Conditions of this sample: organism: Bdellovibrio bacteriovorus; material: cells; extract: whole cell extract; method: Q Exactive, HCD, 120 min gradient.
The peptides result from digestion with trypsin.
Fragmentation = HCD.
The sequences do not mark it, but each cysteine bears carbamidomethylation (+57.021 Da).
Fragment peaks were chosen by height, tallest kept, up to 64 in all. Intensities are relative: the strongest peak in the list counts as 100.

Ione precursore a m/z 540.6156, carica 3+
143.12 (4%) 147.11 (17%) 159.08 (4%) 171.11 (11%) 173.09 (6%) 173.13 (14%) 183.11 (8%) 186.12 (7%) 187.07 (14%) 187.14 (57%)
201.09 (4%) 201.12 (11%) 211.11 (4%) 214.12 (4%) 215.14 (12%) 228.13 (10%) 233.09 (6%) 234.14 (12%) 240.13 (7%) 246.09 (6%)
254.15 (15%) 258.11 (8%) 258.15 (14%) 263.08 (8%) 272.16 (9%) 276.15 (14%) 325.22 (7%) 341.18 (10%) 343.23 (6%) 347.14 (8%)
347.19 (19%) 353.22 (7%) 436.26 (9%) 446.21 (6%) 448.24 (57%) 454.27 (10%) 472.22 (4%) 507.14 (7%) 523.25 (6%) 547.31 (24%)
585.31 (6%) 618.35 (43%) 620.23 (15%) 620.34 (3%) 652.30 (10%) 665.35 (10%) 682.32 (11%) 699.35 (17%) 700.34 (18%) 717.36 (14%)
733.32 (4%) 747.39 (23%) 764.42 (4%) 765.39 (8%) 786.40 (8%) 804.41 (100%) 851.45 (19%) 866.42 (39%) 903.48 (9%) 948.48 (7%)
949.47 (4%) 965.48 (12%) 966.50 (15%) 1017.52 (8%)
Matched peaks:
ion	m/z
y8	804.41
y4	448.24
y6	618.35
y5	547.31
y7	747.39
y3	347.19
b7-18	699.35
y1	147.11
b3-18	254.15
y2-18	258.15
y2	276.15
b7	717.36
int. GE	187.07
int. TV-28	173.13
b2	171.11
int. TV	201.12
b5-18	454.27
b3	272.16
y9	903.48
y10	1017.52
int. TMN	347.14
int. GEA	258.11
int. TV-18	183.11
y8-18	786.40
int. NV-28	186.12
b4-18	353.22
int. MN	246.09
int. TA	173.09
b6-18	585.31
int. TM	233.09
int. VTMN	446.21
int. GT	159.08
a2	143.12
int. EA	201.09
int. NV	214.12
Likeliest peptide: IGTVTMNVGEAVTAEK, probability 99%
Formula: C68H118N18O25S
Theoretical neutral mass: 1618.8236 Da
Bond coverage: 12 of 15
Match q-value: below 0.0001
Species: Bdellovibrio bacteriovorus
Measured neutral mass: 1618.825 Da